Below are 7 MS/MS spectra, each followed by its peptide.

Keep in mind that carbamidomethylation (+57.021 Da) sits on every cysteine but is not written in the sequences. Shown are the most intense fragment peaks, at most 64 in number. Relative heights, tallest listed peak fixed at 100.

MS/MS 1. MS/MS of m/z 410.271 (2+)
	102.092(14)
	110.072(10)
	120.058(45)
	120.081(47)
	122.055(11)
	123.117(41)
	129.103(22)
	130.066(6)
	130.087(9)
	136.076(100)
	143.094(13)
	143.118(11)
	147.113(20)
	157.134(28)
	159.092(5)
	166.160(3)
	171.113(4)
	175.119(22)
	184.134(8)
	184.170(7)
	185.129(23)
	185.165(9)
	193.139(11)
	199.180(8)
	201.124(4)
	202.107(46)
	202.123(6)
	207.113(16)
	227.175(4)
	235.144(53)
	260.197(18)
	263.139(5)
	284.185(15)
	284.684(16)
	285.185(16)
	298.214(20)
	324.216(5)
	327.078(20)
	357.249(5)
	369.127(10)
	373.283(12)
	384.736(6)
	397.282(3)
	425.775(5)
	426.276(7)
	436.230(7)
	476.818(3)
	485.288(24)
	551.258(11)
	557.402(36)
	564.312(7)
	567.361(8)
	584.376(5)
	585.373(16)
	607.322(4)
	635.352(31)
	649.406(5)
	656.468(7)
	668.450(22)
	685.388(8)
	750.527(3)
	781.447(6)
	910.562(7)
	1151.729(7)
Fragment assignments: {"y(1)-H2O": 129.103, "y(1)-NH3": 130.087, "imm Y": 136.076, "y(1)": 147.113, "a(2)": 235.144, "y(2)": 260.197, "b(2)": 263.139, "internal AIL": 298.214, "y(3)": 373.283, "internal VAIL": 397.282, "y(5)": 557.402, "y(6)": 656.468}
Proposed peptide: YVAILLK
Est. probability: 95%
Alternatives: none close
Elemental formula: C41H70N8O9 | Cleavages seen: 5 of 6

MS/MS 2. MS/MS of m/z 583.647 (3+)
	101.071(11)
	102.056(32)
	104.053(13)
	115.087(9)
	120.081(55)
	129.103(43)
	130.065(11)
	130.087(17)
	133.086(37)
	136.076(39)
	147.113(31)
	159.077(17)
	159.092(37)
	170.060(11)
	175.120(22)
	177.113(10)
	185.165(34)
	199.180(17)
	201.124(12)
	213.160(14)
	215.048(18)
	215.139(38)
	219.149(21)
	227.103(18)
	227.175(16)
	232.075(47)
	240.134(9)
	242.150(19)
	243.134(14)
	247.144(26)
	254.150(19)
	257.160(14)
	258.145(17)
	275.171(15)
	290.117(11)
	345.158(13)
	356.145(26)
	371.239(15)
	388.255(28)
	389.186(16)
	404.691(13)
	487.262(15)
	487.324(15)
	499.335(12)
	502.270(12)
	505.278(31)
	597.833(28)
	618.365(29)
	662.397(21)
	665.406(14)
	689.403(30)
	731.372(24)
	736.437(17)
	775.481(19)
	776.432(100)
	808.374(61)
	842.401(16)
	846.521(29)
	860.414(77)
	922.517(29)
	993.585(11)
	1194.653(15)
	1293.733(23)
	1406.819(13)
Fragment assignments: {"imm Q": 101.071, "imm E": 102.056, "imm M": 104.053, "imm F": 120.081, "y(1)-H2O": 129.103, "y(1)-NH3": 130.087, "y(1)": 147.113, "b(2)-NH3": 240.134, "b(2)": 257.160, "y(2)-NH3": 258.145, "y(2)": 275.171, "internal SAM": 290.117, "internal PEE": 356.145, "y(3)": 388.255, "internal SAMV": 389.186, "y(4)": 487.324, "b(4)": 505.278, "y(5)": 618.365, "y(6)": 689.403, "b(6)": 731.372, "y(7)": 776.432, "b(7)-H2O": 842.401, "b(7)": 860.414}
Proposed peptide: KQFTPEEISAMVLQK
Est. probability: 99%
Alternatives: none close
Elemental formula: C78H129N19O24S | Cleavages seen: 11 of 14

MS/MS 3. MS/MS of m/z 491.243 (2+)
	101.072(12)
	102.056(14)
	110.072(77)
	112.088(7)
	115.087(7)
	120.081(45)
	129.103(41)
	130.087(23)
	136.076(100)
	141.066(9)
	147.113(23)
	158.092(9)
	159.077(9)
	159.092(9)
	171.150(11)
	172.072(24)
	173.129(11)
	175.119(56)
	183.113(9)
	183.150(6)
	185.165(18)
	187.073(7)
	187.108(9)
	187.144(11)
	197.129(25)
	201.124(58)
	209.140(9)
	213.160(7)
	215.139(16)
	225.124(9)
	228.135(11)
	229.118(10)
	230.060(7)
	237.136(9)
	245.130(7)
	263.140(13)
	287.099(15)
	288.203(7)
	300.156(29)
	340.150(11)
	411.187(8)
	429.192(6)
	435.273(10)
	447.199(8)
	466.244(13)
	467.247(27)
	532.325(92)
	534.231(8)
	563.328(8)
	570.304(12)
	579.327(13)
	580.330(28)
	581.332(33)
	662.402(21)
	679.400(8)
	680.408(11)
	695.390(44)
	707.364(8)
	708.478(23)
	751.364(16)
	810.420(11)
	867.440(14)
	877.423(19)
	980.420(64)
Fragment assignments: {"imm R-NH3": 112.088, "imm F": 120.081, "imm Y": 136.076, "y(1)-NH3": 158.092, "b(2)": 172.072, "y(1)": 175.119, "b(3)": 287.099, "y(2)": 288.203, "y(3)": 435.273, "y(4)": 532.325, "y(5)": 695.390, "y(6)": 810.420, "y(7)": 867.440}
Proposed peptide: NGDYPFIR
Est. probability: 99%
Alternatives: none close
Elemental formula: C45H64N12O13 | Cleavages seen: 7 of 7

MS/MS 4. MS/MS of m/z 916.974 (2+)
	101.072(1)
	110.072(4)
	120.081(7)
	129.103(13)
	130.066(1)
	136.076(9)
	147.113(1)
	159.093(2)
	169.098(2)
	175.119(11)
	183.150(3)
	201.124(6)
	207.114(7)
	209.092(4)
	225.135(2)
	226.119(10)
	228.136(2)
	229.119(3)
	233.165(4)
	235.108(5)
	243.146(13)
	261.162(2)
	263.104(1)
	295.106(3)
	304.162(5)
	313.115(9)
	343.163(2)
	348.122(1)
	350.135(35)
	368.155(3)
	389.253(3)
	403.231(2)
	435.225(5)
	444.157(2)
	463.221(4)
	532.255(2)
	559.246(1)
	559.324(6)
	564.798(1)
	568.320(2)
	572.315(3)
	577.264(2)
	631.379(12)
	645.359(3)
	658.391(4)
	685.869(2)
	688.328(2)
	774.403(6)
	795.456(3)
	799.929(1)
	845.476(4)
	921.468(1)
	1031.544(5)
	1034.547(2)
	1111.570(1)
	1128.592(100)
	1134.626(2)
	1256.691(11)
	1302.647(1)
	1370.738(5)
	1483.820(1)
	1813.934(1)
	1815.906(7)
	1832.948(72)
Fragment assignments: {"imm F": 120.081, "y(1)": 175.119, "internal DI-CO": 201.124, "a(2)": 207.114, "internal IN": 228.136, "internal DI": 229.119, "b(2)": 235.108, "internal NK": 243.146, "internal FD": 263.104, "internal DIN": 343.163, "b(3)": 350.135, "y(3)": 389.253, "a(4)": 435.225, "b(4)": 463.221, "y(10)^2+": 564.798, "b(5)": 577.264, "y(5)": 631.379, "y(12)^2+": 685.869, "b(6)-NH3": 688.328, "y(14)^2+": 799.929, "y(7)": 845.476, "y(9)": 1031.544, "y(10)-NH3": 1111.570, "y(10)": 1128.592, "y(11)": 1256.691, "y(12)": 1370.738, "y(13)": 1483.820, "precursor": 1832.948}
Proposed peptide: SFDINKPGEVDIETLR
Est. probability: 99%
Alternatives: none close
Elemental formula: C80H129N21O28 | Cleavages seen: 10 of 15

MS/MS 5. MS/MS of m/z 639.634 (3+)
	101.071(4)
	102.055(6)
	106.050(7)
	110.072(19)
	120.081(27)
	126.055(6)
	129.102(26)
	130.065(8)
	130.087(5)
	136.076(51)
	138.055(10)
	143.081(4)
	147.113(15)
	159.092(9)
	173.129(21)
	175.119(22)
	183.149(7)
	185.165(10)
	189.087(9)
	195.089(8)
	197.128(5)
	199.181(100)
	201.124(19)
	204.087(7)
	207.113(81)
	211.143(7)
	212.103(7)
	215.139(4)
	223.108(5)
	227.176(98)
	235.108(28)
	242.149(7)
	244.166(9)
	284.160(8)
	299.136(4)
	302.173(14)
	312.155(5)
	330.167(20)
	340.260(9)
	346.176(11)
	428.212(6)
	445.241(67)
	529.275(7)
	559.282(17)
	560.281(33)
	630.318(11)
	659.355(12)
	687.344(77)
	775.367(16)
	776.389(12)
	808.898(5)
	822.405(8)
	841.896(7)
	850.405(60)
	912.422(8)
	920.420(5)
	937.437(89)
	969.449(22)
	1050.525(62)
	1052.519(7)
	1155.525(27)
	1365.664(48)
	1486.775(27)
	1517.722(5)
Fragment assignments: {"imm Q": 101.071, "imm E": 102.055, "imm H": 110.072, "imm F": 120.081, "imm W": 159.092, "y(1)": 175.119, "a(2)": 207.113, "b(2)": 235.108, "y(8)": 775.367, "y(16)^2+": 841.896, "y(9)": 912.422, "y(10)": 969.449, "y(11)": 1155.525, "y(13)": 1365.664}
Proposed peptide: SFESTPLWGHGQSGAAER
Est. probability: 90%
Alternatives: none close
Elemental formula: C83H121N25O28 | Cleavages seen: 7 of 17

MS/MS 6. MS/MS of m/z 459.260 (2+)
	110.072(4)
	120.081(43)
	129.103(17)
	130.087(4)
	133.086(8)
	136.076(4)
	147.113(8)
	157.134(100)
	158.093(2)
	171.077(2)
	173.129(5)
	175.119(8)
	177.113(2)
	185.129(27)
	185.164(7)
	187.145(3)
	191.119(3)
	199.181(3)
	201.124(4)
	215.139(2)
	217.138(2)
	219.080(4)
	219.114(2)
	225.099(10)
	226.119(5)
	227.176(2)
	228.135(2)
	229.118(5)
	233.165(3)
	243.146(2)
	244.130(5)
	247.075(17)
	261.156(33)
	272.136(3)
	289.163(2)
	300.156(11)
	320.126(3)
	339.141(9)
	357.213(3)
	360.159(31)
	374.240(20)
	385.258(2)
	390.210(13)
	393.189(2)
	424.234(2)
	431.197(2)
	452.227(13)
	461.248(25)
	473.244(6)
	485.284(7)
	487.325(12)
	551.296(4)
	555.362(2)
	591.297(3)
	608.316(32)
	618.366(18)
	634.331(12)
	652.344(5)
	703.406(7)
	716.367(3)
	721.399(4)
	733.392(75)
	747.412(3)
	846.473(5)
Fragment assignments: {"y(1)-H2O": 129.103, "y(1)-NH3": 130.087, "y(1)": 147.113, "a(2)": 157.134, "b(2)": 185.129, "internal LL-CO": 199.181, "internal LD-CO": 201.124, "internal DM-CO": 219.080, "internal LL": 227.176, "internal LN": 228.135, "internal LD": 229.118, "y(2)-H2O": 243.146, "y(2)-NH3": 244.130, "internal DM": 247.075, "y(2)": 261.156, "b(3)": 300.156, "y(3)-NH3": 357.213, "internal LDM": 360.159, "y(3)": 374.240, "b(4)": 431.197, "internal LDML": 473.244, "y(4)": 487.325, "y(5)": 618.366, "y(6)-NH3": 716.367, "y(6)": 733.392, "y(7)": 846.473}
Proposed peptide: ALDMLLNK
Est. probability: 99%
Alternatives: none close
Elemental formula: C40H72N10O12S | Cleavages seen: 7 of 7

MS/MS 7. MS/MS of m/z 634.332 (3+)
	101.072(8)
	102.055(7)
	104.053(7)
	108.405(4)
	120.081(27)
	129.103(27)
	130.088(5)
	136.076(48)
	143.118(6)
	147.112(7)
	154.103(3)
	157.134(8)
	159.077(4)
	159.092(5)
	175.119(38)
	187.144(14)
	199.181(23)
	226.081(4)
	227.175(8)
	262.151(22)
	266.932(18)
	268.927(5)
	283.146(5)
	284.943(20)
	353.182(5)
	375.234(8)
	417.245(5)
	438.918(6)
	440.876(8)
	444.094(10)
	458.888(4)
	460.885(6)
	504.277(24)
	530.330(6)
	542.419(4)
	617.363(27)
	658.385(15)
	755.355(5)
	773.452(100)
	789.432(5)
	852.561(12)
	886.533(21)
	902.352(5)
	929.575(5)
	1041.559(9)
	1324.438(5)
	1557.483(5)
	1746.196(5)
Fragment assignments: {"imm E": 102.055, "imm F": 120.081, "imm Y": 136.076, "y(1)": 175.119, "internal II-CO": 199.181, "internal II": 227.175, "y(2)": 262.151, "a(2)": 283.146, "y(4)": 504.277, "y(5)": 617.363, "y(7)": 773.452, "y(8)": 886.533}
Proposed peptide: YFNAYENIIGVILESR
Est. probability: 90%
Alternatives: none close
Elemental formula: C88H133N21O26 | Cleavages seen: 6 of 15

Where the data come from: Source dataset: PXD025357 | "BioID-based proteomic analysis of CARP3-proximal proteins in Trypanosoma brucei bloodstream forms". Sample: Trypanosoma brucei. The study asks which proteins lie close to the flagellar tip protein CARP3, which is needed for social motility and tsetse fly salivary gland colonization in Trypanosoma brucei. The digesting enzyme was trypsin. Instrument: Q Exactive. The software merged each recognised isotope cluster into one peak at charge 1.